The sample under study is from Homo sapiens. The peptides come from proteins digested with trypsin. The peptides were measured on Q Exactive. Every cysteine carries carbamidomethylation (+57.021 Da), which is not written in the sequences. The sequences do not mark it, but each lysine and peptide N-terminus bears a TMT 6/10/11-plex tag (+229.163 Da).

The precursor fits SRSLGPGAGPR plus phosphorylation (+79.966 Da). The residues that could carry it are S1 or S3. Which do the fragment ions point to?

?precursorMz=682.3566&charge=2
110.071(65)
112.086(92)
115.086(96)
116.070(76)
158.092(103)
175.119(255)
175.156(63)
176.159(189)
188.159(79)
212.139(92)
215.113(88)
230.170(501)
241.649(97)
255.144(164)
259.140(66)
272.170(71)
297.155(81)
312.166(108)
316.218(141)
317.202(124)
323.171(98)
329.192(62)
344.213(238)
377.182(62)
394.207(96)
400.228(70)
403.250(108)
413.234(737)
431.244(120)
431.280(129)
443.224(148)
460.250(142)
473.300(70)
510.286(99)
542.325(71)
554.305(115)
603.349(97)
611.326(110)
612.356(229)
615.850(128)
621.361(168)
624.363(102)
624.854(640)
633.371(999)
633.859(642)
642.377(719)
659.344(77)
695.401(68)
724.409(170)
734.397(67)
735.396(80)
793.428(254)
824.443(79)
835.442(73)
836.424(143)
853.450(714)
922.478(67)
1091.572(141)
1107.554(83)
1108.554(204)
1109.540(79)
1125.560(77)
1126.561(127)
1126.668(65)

Site: S3. Peptide: SRS[Phospho]LGPGAGPR. b1 at 317.202 and b2 at 473.300: consistent with S3, not with S1.

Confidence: high, 99%
Peaks accounted for: 112.09 is imm. R-NH3 | 158.09 is y1-NH3 | 175.12 is y1 | 230.17 is intact tag | 255.14 is y2-NH3 | 272.17 is y2 | 312.17 is y3-NH3 | 317.20 is b1 | 329.19 is y3 | 400.23 is y4 | 473.30 is b2 | 542.33 is b3-H3PO4 | 554.31 is y6 | 611.33 is y7 | 633.37 is precursor-H3PO4²⁺ | 724.41 is y8 | 793.43 is y9-H3PO4